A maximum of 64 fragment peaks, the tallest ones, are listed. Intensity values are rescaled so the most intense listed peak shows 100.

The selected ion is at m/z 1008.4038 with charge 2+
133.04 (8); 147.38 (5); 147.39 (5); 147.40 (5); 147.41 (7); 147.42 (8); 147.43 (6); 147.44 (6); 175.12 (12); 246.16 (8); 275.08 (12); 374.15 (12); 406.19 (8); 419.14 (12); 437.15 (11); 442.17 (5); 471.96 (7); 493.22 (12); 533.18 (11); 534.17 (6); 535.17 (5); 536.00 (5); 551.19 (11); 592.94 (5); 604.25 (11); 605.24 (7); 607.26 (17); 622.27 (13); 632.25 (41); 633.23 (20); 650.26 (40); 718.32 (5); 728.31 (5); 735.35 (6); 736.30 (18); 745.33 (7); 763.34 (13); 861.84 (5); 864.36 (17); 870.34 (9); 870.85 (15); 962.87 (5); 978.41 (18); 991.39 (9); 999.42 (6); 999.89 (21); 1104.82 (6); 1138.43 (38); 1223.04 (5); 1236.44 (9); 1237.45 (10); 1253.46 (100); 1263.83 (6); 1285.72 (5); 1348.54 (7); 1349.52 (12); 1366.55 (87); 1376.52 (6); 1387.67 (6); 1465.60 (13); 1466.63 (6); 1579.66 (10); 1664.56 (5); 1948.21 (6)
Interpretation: EFC[Carbamidomethyl]NVIDC[Carbamidomethyl]NQENSC[Carbamidomethyl]AR (confident, 99%)
Monoisotopic mass: 2014.7931 Da
Error: -0.0 ppm
Precursor neutral mass: 2014.793 Da
Residues whose order the peaks leave open: E1-F2
Fragment annotation:
| m/z | ion |
|---|---|
| 175.12 | y1 +R |
| 246.16 | y2 +A |
| 406.19 | y3 +C[Carbamidomethyl] |
| 493.22 | y4 +S |
| 607.26 | y5 +N |
| 736.30 | y6 +E |
| 864.36 | y7 +Q |
| 978.41 | y8 +N |
| 1138.43 | y9 +C[Carbamidomethyl] |
| 1253.46 | y10 +D |
| 1366.55 | y11 +I |
| 1465.60 | y12 +V |
| 1579.66 | y13 +N |
| 870.34 | y14 2+ +C[Carbamidomethyl] |
| 437.15 | b3 +EFC[Carbamidomethyl] |
| 551.19 | b4 +N |
| 650.26 | b5 +V |
| 763.34 | b6 +I |
| 1236.44 | y10-NH3 |
| 1348.54 | y11-H2O |
| 1349.52 | y11-NH3 |
| 861.84 | y14-NH3 2+ |
| 419.14 | b3-H2O |
| 533.18 | b4-H2O |
| 534.17 | b4-NH3 |
| 632.25 | b5-H2O |
| 633.23 | b5-NH3 |
| 745.33 | b6-H2O |
| 622.27 | a5 |
| 735.35 | a6 |
| 999.89 | precursor-NH3 2+ |
| 275.08 | int(C[Carbamidomethyl]N) |
| 374.15 | int(C[Carbamidomethyl]NV) |
| 133.04 | imm. C(cam) |
| 870.85 | y14 2+ isotope |
| 1237.45 | y10-NH3 isotope |

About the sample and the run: Recorded for this sample: run type: standard. Fragmentation | HCD. Material: synthetic peptides.